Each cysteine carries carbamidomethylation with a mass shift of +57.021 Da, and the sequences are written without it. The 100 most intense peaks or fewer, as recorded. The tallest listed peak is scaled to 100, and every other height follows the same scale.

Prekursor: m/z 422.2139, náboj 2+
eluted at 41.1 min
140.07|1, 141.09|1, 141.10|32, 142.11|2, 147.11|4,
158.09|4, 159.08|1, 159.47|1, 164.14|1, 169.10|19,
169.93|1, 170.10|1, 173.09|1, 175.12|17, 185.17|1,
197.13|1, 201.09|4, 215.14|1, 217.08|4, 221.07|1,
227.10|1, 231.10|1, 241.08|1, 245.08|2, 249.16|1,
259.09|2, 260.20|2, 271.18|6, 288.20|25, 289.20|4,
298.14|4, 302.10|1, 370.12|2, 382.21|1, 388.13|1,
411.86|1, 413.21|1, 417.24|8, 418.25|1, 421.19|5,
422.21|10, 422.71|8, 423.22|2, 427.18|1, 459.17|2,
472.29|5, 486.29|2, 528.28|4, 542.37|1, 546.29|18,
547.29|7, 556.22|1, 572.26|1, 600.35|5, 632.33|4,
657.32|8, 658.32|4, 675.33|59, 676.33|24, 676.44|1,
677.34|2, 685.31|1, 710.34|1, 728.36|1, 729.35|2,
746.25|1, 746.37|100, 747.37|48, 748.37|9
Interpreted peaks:
175.12: y1 +R
288.20: y2 +L
417.24: y3 +E
546.29: y4 +E
675.33: y5 +E
746.37: y6 +A
169.10: b2 +PA
298.14: b3 +E
427.18: b4 +E
556.22: b5 +E
158.09: y1-NH3
271.18: y2-NH3
528.28: y4-H2O
657.32: y5-H2O
728.36: y6-H2O
141.10: a2
413.21: precursor-H2O(2+)
422.21: precursor(2+)
173.09: int AE-CO
201.09: int AE
231.10: int EE-CO
241.08: int EE-H2O
259.09: int EE
370.12: int EEE-H2O
388.13: int EEE
459.17: int AEEE
142.11: a2 iso1
170.10: b2 iso1
289.20: y2 iso1
418.25: y3 iso1
422.71: precursor(2+) iso1
547.29: y4 iso1
658.32: y5-H2O iso1
676.33: y5 iso1
677.34: y5 iso2
747.37: y6 iso1
748.37: y6 iso2
First choice: PAEEELR
Probability correct: 90%
Mods: none
Chemical formula: C35H58N10O14
Intensity explained: 89%
Measured neutral mass: 842.413 Da

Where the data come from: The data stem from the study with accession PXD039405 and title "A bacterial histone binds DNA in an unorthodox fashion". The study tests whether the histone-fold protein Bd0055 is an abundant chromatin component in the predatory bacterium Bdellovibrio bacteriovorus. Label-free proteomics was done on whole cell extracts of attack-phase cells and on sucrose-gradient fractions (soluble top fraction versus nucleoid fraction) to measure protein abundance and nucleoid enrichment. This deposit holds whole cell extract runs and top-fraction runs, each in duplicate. Experimental condition: organism: Bdellovibrio bacteriovorus; material: cells; extract: whole cell extract; method: Q Exactive, HCD, 120 min gradient. The proteins had been digested by trypsin. The peptide ions were fragmented by HCD.